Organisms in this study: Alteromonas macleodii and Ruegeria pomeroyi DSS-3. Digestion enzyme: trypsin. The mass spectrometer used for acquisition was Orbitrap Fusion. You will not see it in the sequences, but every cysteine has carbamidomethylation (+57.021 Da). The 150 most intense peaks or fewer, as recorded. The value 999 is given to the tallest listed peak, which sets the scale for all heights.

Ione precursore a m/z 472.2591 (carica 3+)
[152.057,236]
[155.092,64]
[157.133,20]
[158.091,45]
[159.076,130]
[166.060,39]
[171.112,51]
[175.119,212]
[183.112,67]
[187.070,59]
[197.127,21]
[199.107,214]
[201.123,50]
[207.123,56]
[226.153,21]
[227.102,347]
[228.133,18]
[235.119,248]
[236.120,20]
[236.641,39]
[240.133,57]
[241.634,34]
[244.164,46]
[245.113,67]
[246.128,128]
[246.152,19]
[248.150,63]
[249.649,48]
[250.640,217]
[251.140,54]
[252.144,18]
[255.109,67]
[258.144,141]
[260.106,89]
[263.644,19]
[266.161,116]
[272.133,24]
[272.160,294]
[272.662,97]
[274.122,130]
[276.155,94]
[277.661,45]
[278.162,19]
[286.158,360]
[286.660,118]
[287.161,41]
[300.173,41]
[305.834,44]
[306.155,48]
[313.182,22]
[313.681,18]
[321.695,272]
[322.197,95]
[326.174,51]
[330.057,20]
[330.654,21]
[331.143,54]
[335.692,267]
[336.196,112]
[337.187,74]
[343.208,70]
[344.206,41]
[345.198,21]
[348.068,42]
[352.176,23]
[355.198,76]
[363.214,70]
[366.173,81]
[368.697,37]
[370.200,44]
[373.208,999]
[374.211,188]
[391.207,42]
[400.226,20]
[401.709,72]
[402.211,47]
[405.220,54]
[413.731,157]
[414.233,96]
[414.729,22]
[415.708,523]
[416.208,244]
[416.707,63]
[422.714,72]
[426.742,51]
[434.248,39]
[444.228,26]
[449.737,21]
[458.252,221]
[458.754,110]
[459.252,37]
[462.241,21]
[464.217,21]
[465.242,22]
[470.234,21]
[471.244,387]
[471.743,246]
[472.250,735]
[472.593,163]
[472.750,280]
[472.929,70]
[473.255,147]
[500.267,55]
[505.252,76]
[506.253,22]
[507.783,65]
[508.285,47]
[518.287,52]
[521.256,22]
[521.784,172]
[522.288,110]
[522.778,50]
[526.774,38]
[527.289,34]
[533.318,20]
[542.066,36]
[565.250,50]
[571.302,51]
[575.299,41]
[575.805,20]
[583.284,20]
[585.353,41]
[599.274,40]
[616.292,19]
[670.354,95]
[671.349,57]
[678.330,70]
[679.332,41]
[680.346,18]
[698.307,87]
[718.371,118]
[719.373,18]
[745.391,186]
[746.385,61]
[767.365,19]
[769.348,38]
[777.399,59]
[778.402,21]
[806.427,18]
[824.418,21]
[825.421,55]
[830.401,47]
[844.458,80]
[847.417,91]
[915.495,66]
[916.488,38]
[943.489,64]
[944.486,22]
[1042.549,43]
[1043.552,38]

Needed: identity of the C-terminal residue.
Lysine, written K.

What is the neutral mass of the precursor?
It comes to 1413.755 Da, via (m/z − 1.00728) × 3.

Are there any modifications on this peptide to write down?
Negative.

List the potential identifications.
HKPHAVCIVPEK
P(correct): 0.99
Not ruled out: none close

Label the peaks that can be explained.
{"276.16": "y2", "373.21": "y3", "236.64": "y4^2", "585.35": "y5", "745.39": "y6", "844.46": "y7", "915.50": "y8", "458.25": "y8^2", "526.77": "y9^2", "266.16": "b2", "363.21": "b3", "500.27": "b4", "250.64": "b4^2", "571.30": "b5", "286.16": "b5^2", "335.69": "b6^2", "830.40": "b7", "415.71": "b7^2", "943.49": "b8", "1042.55": "b9", "521.78": "b9^2", "258.14": "y2-H2O", "355.20": "y3-H2O", "413.73": "y7-H2O^2", "449.74": "y8-NH3^2", "248.15": "b2-H2O", "345.20": "b3-H2O", "241.63": "b4-H2O^2", "171.11": "int(AV)", "197.13": "int(VP)", "199.11": "int(PE-CO)", "207.12": "int(PH-CO)", "226.15": "int(KP)", "227.10": "int(PE)", "235.12": "int(PH)", "246.13": "int(CI-CO)", "260.11": "int(VC)", "274.12": "int(CI)", "306.16": "int(PHA)", "331.14": "int(AVC)", "434.25": "int(KPHA)", "444.23": "int(AVCI)", "565.25": "int(PHAVC)", "236.12": "int(PH) 13C", "251.14": "b4^2 13C", "286.66": "b5^2 13C", "287.16": "b5^2 13C2", "336.20": "b6^2 13C", "374.21": "y3 13C", "414.23": "y7-H2O^2 13C", "416.21": "b7^2 13C", "416.71": "b7^2 13C2", "458.75": "y8^2 13C", "459.25": "y8^2 13C2", "522.29": "b9^2 13C", "944.49": "b8 13C", "1043.55": "b9 13C"}